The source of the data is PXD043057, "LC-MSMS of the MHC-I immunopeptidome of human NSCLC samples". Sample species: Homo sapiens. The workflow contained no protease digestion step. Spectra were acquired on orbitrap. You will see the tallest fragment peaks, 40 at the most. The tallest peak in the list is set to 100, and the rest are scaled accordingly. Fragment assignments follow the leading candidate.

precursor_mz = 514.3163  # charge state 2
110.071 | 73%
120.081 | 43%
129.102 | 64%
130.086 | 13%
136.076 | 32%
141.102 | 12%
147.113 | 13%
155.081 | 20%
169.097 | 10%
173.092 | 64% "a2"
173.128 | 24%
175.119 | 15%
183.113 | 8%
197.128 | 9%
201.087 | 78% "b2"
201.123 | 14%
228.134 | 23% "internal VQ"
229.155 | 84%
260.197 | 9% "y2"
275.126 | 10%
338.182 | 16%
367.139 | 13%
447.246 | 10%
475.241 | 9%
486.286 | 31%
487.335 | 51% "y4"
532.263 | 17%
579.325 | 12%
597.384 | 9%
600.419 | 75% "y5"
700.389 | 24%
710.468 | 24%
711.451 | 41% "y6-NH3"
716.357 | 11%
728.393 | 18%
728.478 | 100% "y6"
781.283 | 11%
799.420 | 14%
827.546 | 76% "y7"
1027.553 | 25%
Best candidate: AEVQIARKL
Match probability: 0.99
Could also be: none found
Calculated monoisotopic mass: 1026.6186 Da
Precursor error: -0.5 ppm
Matched intensity: 43%
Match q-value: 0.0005
Source protein: Bcl-2-modifying factor (BMF, Q96LC9)
Location: 129-137